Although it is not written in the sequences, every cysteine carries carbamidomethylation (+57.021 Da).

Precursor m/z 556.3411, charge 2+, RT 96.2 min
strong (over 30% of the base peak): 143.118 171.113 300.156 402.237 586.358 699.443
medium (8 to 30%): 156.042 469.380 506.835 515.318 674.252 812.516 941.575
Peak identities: 402.237 [y4] | 515.318 [y5] | 586.358 [y6] | 699.443 [y7] | 812.516 [y8] | 941.575 [y9] | 171.113 [b2] | 300.156 [b3] | 143.118 [a2]
Peptide: GLELLALPGTK
Confidence: high
Not ruled out: none close
PTMs: none
Calculated mass: 1110.6649 Da
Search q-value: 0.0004
Species: Hypsibius exemplaris
Neutral mass: 1110.668 Da
Order not shown by the fragments: G1-L2, P8-K11

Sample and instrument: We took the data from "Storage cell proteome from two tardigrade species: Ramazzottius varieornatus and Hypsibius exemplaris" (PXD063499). The study's record names Ramazzottius varieornatus and Hypsibius exemplaris. Sample conditions: material: storage cells; treatment: starved 48 h. Proteolytic enzyme: trypsin. Spectra from Orbitrap Exploris 480, fragmentation method HCD.